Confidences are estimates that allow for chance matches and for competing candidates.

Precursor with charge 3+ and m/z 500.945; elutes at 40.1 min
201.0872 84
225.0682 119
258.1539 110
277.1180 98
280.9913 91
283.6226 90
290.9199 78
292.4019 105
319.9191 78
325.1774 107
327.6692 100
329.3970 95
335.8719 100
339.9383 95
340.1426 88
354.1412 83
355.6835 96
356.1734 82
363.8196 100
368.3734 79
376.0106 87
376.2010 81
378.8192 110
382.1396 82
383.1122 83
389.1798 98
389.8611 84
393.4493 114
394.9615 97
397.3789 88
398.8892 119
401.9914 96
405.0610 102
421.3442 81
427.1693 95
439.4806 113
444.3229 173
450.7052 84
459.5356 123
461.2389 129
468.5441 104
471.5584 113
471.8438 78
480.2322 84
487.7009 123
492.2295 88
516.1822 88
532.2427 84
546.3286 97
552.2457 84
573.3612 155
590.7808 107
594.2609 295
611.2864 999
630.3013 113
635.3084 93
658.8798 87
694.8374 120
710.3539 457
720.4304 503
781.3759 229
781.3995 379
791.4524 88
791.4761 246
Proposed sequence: NARPGDVAFEALLK (fairly confident, 90%)
Calculated monoisotopic mass: 1499.8096 Da
Explained intensity: 39%
From protein: Feruloyl-CoA synthetase (CCNA_00395, A0A0H3C4G9)
Location: 180-193
Species: Caulobacter vibrioides
Precursor neutral mass: 1499.813 Da
Fragment assignments: 444.3229 [y4]; 573.3612 [y5]; 720.4304 [y6]; 791.4761 [y7]; 611.2864 [b6]; 710.3539 [b7]; 355.6835 [b7^2]; 781.3995 [b8]; 594.2609 [b6-17]; 461.2389 [int(FEAL)]

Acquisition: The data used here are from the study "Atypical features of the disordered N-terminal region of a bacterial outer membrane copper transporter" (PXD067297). The sample derives from Caulobacter vibrioides NA1000. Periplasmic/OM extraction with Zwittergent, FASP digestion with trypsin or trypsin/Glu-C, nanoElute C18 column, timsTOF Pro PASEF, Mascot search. Conditions of this sample: strain: NA1000; medium: PYE. Proteins were proteolysed with trypsin. Acquisition was done on timsTOF Pro.